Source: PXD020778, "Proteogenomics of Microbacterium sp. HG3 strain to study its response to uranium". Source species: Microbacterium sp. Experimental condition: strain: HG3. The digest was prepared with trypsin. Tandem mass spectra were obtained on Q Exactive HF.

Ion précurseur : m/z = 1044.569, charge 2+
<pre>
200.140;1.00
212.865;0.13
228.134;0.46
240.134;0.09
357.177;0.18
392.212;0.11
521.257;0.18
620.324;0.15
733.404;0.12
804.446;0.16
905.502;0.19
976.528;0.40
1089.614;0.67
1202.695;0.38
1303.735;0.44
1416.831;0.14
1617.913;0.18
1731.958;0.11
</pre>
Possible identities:
#1 NIENGGSLTILATALVETGSK 0.90
PTMs: none | Explained intensity: 96% | Bond coverage: 14 of 20 | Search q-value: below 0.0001 | Measured neutral mass: 2087.123 Da
Interpreted peaks:
392.21  y4
521.26  y5
620.32  y6
733.40  y7
804.45  y8
905.50  y9
976.53  y10
1089.61  y11
1202.70  y12
1303.74  y13
1416.83  y14
1617.91  y17
1731.96  y18
228.13  b2
357.18  b3
200.14  a2